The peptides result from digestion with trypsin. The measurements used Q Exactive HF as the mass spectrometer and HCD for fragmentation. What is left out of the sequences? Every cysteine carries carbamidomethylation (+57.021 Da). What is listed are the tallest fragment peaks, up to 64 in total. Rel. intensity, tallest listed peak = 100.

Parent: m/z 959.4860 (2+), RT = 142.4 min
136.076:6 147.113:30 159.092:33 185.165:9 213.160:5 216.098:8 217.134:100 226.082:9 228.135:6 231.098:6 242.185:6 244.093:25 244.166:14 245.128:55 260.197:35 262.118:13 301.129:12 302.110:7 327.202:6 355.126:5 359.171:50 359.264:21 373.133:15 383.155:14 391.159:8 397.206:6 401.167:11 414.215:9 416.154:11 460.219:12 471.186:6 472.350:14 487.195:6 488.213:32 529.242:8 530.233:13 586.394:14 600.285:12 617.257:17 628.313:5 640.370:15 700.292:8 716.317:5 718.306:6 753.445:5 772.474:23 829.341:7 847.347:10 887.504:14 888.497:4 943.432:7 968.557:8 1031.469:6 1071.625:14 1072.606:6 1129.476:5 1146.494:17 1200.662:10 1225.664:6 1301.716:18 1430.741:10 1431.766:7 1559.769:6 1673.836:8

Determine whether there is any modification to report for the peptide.
The answer is no.

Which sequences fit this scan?
- PFNEETELADWNLVLK [0.99]

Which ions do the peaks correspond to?
147.113 -> y1, 260.197 -> y2, 359.264 -> y3, 472.350 -> y4, 586.394 -> y5, 772.474 -> y6, 887.504 -> y7, 1071.625 -> y9, 1200.662 -> y10, 1301.716 -> y11, 1430.741 -> y12, 1673.836 -> y14, 245.128 -> b2, 359.171 -> b3, 488.213 -> b4, 617.257 -> b5, 718.306 -> b6, 847.347 -> b7, 1031.469 -> b9, 1146.494 -> b10, 242.185 -> y2-H2O, 471.186 -> b4-NH3, 700.292 -> b6-H2O, 829.341 -> b7-H2O, 1129.476 -> b10-NH3, 217.134 -> a2, 460.219 -> a4, 185.165 -> int(LV-CO), 213.160 -> int(LV), 216.098 -> int(NE-CO), 226.082 -> int(NE-H2O), 228.135 -> int(NL), 231.098 -> int(ET), 244.093 -> int(NE), 262.118 -> int(FN), 301.129 -> int(WN), 327.202 -> int(NLV), 355.126 -> int(NEE-H2O), 373.133 -> int(NEE), 391.159 -> int(FNE), 414.215 -> int(WNL), 416.154 -> int(DWN), 487.195 -> int(ADWN), 529.242 -> int(DWNL), 159.092 -> W immonium

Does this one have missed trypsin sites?
Count: 0.